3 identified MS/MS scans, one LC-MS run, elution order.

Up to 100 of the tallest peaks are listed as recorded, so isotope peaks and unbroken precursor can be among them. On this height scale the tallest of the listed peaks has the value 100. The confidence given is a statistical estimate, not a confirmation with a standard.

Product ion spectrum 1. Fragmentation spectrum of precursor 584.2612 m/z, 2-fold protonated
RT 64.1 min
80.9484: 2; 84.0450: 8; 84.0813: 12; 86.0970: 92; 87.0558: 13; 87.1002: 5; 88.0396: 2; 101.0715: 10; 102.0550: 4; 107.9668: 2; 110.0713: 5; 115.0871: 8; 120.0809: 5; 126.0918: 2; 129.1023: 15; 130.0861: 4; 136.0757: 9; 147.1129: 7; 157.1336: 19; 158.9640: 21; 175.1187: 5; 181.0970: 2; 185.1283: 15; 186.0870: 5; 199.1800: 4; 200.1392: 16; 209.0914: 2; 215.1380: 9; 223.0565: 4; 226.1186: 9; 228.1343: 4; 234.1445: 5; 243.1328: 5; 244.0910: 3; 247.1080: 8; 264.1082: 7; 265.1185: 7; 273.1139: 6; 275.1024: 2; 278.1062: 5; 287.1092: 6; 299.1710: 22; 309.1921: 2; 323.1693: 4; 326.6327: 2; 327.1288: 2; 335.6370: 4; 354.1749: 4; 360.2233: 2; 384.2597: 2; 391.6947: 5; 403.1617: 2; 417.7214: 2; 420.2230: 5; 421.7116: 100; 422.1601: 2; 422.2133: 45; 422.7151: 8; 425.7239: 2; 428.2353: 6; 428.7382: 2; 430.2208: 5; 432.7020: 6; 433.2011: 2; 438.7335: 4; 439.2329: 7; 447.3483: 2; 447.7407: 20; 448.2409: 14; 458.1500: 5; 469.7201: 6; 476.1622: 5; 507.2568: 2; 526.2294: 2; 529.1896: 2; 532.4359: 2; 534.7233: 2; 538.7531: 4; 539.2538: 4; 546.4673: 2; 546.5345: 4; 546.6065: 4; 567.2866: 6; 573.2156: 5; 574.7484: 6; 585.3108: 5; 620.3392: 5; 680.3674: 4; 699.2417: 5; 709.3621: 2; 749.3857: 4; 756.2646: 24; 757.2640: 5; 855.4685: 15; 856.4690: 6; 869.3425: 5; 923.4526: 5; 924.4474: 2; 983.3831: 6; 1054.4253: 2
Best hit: IANLGSC[+45.9877]NDSK
Estimated confidence: good
Marked peaks: 84.0813 (Imm-K-NH3) | 86.0970 (Imm-L/I) | 87.0558 (Imm-N) | 87.1002 (Imm-L/I isotope) | 88.0396 (Imm-D) | 129.1023 (y1-H2O+) | 130.0861 (y1-NH3+) | 147.1129 (y1+) | 157.1336 (a2+) | 185.1283 (b2+) | 234.1445 (y2+) | 299.1710 (b3+) | 699.2417 (y6+) | 756.2646 (y7+) | 757.2640 (y7+ isotope) | 869.3425 (y8+) | 983.3831 (y9+) | 1054.4253 (y10+)

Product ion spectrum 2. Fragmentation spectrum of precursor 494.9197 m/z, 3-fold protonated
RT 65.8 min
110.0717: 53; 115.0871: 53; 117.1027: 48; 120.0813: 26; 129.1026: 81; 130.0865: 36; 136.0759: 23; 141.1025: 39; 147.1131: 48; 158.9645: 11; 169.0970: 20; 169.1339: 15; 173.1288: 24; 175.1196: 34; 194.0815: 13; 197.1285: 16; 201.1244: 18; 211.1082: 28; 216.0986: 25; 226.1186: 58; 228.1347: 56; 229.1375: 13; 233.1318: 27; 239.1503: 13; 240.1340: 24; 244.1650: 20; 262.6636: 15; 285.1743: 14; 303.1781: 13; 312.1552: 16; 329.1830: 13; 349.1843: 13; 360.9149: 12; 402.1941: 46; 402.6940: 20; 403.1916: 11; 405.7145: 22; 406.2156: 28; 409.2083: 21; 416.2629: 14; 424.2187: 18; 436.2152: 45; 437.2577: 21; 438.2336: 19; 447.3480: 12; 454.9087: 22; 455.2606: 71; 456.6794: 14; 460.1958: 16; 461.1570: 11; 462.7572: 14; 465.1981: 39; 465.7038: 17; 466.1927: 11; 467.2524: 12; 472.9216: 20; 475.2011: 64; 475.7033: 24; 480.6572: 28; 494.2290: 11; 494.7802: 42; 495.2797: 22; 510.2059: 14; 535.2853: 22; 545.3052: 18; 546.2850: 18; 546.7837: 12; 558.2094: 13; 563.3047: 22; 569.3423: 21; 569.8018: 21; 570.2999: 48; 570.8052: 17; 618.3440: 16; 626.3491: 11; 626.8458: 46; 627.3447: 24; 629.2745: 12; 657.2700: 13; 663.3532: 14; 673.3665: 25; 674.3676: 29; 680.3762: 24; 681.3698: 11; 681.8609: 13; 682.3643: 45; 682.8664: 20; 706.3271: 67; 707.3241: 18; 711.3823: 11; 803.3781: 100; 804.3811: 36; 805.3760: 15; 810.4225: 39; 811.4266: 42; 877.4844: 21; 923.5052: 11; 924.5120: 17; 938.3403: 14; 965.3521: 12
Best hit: KQPTPQPPVDC[+45.9877]VK
Estimated confidence: good
Marked peaks: 129.1026 (y1-H2O+) | 130.0865 (y1-NH3+) | 147.1131 (y1+) | 169.0970 (b3-NH3++) | 228.1347 (b4++) | 239.1503 (b2-H2O+) | 240.1340 (b2-NH3+) | 312.1552 (int(PVD)) | 402.1941 (y7++) | 402.6940 (y7++ isotope) | 403.1916 (y7++ 2nd isotope) | 409.2083 (int(PPVD)) | 424.2187 (int(QPTP)) | 437.2577 (b4-H2O+) | 438.2336 (b4-NH3+) | 455.2606 (b4+) | 510.2059 (y4+) | 535.2853 (b5-NH3+) | 558.2094 (int(PPVDC[+45.9877])) | 657.2700 (int(PPVDC[+45.9877]V)) | 663.3532 (b6-NH3+) | 680.3762 (b6+) | 706.3271 (y6+) | 707.3241 (y6+ isotope) | 803.3781 (y7+) | 804.3811 (y7+ isotope)
Likely co-fragmented peptide: VQISQLHQEIQR [z=3] - 175.1196 (y1+) | 303.1781 (y2+) | 416.2629 (y3+) | 545.3052 (y4+) | 673.3665 (y5+) | 810.4225 (y6+) | 923.5052 (y7+)

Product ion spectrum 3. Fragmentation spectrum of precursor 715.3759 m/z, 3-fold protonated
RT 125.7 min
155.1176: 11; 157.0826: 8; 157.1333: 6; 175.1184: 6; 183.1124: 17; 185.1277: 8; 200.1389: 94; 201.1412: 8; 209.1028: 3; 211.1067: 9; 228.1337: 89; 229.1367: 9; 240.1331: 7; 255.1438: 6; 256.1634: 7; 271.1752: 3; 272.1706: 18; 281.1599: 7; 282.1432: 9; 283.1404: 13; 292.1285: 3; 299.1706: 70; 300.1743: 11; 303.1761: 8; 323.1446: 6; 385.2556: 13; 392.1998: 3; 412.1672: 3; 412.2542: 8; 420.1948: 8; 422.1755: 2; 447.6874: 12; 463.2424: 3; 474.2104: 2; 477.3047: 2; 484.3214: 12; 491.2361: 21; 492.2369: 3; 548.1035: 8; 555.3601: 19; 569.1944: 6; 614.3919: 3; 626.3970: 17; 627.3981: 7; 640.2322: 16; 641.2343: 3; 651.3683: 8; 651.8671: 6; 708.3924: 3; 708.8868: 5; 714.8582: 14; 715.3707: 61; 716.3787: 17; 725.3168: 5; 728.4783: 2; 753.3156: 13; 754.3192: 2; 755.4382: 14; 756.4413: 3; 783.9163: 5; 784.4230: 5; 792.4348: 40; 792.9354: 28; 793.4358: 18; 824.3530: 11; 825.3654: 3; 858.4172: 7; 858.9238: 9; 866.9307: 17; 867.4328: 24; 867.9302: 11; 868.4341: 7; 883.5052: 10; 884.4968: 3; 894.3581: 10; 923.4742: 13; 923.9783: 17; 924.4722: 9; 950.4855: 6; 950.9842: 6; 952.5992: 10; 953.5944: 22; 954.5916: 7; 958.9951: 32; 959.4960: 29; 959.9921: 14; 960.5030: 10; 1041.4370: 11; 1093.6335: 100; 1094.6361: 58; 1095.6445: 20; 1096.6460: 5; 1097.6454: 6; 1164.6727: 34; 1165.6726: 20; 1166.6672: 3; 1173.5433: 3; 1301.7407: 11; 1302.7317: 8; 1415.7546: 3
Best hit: NLALC[+45.9877]PANHAPLQEAAVIPR
Estimated confidence: good
Marked peaks: 157.1333 (int(LA-CO)) | 175.1184 (y1+) | 185.1277 (int(LA)) | 200.1389 (a2+) | 201.1412 (a2+ isotope) | 209.1028 (int(HA)) | 211.1067 (b2-NH3+) | 228.1337 (b2+) | 229.1367 (b2+ isotope) | 255.1438 (y2-NH3+) | 271.1752 (a3+) | 272.1706 (y2+) | 281.1599 (b3-H2O+) | 282.1432 (b3-NH3+) | 283.1404 (int(PAN)) | 299.1706 (b3+) | 300.1743 (b3+ isotope) | 323.1446 (int(ANH)) | 385.2556 (y3+) | 412.2542 (b4+) | 420.1948 (int(PANH)) | 484.3214 (y4+) | 491.2361 (int(PANHA)) | 492.2369 (int(PANHA) isotope) | 555.3601 (y5+) | 626.3970 (y6+) | 627.3981 (y6+ isotope) | 651.3683 (y12++) | 651.8671 (y12++ isotope) | 708.3924 (y13++) | 715.3707 (precursor+++) | 755.4382 (y7+) | 756.4413 (y7+ isotope) | 783.9163 (y15-NH3++) | 784.4230 (y15-NH3++ isotope) | 792.4348 (y15++) | 792.9354 (y15++ isotope) | 793.4358 (y15++ 2nd isotope) | 858.4172 (y16-NH3++) | 858.9238 (y16-NH3++ isotope) | 866.9307 (y16++) | 867.4328 (y16++ isotope) | 867.9302 (y16++ 2nd isotope) | 868.4341 (y16++ 3rd isotope) | 883.5052 (y8+) | 923.4742 (y17++) | 923.9783 (y17++ isotope) | 924.4722 (y17++ 2nd isotope) | 950.4855 (y18-NH3++) | 950.9842 (y18-NH3++ isotope) | 958.9951 (y18++) | 959.4960 (y18++ isotope) | 959.9921 (y18++ 2nd isotope) | 1093.6335 (y10+) | 1094.6361 (y10+ isotope) | 1095.6445 (y10+ 2nd isotope) | 1096.6460 (y10+ 3rd isotope) | 1164.6727 (y11+) | 1165.6726 (y11+ isotope) | 1166.6672 (y11+ 2nd isotope) | 1301.7407 (y12+)

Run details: Protease for the digest: trypsin. Fragment spectra were generated by HCD and measured on Q Exactive.